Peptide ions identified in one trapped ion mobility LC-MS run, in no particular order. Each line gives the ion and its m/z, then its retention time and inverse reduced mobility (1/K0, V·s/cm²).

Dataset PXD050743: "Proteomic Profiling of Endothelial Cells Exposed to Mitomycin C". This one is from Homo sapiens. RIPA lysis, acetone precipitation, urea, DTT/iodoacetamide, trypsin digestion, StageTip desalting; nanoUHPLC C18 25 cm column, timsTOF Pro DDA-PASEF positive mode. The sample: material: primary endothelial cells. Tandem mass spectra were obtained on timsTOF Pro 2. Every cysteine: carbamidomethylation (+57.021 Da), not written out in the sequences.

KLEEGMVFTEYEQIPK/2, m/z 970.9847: 39.9 min, 1/K0 1.173
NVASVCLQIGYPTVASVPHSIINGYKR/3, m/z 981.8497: 49.8 min, 1/K0 1.087
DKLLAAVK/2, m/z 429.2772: 15.6 min, 1/K0 0.783
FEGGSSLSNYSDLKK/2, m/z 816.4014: 19.4 min, 1/K0 1.087
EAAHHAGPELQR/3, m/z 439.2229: 6.9 min, 1/K0 0.771
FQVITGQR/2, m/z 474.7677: 17.8 min, 1/K0 0.815
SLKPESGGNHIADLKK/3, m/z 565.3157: 10.3 min, 1/K0 0.880
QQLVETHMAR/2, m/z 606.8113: 11.8 min, 1/K0 0.975
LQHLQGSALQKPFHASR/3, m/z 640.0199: 15.0 min, 1/K0 0.902
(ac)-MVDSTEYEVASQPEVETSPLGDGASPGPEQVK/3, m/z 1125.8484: 48.0 min, 1/K0 1.259
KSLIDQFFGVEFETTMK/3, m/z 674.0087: 59.9 min, 1/K0 0.941
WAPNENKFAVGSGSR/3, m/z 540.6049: 19.0 min, 1/K0 0.823
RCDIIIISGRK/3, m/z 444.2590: 17.5 min, 1/K0 0.760
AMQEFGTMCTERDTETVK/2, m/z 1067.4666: 21.0 min, 1/K0 1.268
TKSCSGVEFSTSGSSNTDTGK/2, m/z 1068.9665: 11.0 min, 1/K0 1.174
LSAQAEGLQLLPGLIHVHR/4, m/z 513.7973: 50.7 min, 1/K0 0.794
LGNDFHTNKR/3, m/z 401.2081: 6.9 min, 1/K0 0.717
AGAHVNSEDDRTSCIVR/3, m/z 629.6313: 9.7 min, 1/K0 0.889
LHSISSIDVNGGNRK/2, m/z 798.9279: 13.6 min, 1/K0 1.091